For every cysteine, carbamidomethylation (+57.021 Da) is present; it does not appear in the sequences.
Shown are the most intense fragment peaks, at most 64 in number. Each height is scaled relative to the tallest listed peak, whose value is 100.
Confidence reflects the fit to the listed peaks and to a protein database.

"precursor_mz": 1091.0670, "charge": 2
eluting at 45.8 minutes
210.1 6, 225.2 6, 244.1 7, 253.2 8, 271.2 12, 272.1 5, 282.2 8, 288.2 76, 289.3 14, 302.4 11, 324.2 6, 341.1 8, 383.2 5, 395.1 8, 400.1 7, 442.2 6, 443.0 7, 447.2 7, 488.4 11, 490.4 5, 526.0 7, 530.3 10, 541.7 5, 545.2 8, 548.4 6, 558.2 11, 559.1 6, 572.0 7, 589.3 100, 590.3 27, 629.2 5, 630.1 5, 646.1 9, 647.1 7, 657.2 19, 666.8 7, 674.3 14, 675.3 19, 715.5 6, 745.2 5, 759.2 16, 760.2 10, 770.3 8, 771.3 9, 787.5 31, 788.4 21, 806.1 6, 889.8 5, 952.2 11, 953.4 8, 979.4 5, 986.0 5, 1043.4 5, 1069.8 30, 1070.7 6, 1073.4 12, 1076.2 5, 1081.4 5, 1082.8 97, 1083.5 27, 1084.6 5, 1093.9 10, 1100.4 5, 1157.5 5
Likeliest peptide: RLAAYVIPSEETFDTAELR [strong, 90%]
Mods: none
Chemical formula: C97H153N25O32
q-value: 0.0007
Species: Bacillus subtilis
Labelled peaks:
210.1 6 (n/a), 225.2 6 (n/a), 244.1 7 (n/a), 253.2 8 (b2-17), 271.2 12 (y2-17), 272.1 5 (n/a), 282.2 8 (n/a), 288.2 76 (y2), 289.3 14 (n/a), 302.4 11 (n/a), 324.2 6 (b3-17), 341.1 8 (b3), 383.2 5 (n/a), 395.1 8 (b4-17), 400.1 7 (n/a), 442.2 6 (n/a), 443.0 7 (n/a), 447.2 7 (n/a), 488.4 11 (y4), 490.4 5 (n/a), 526.0 7 (n/a), 530.3 10 (n/a), 541.7 5 (n/a), 545.2 8 (n/a), 548.4 6 (n/a), 558.2 11 (b5-17), 559.1 6 (n/a), 572.0 7 (n/a), 589.3 100 (y5), 590.3 27 (y5 iso1), 629.2 5 (n/a), 630.1 5 (n/a), 646.1 9 (n/a), 647.1 7 (n/a), 657.2 19 (n/a), 666.8 7 (n/a), 674.3 14 (b6), 675.3 19 (n/a), 715.5 6 (n/a), 745.2 5 (n/a), 759.2 16 (n/a), 760.2 10 (n/a), 770.3 8 (b7-17), 771.3 9 (n/a), 787.5 31 (b7), 788.4 21 (n/a), 806.1 6 (n/a), 889.8 5 (n/a), 952.2 11 (y8), 953.4 8 (n/a), 979.4 5 (n/a), 986.0 5 (n/a), 1043.4 5 (n/a), 1069.8 30 (n/a), 1070.7 6 (n/a), 1073.4 12 (n/a), 1076.2 5 (n/a), 1081.4 5 (y9), 1082.8 97 (n/a), 1083.5 27 (b10-17), 1084.6 5 (b10-17 iso1), 1093.9 10 (n/a), 1100.4 5 (b10), 1157.5 5 (n/a)

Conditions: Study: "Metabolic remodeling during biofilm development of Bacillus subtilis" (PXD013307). Sample: Bacillus subtilis subsp. subtilis NCIB 3610 = ATCC 6051 = DSM 10. Sample details: strain: NCIB 3610; material: pellicle biofilm cells; time: 28 h. Peptides were produced with trypsin as the protease. The peptide ions were fragmented by HCD. Low-resolution MS/MS; allow 0.5 m/z on fragment masses.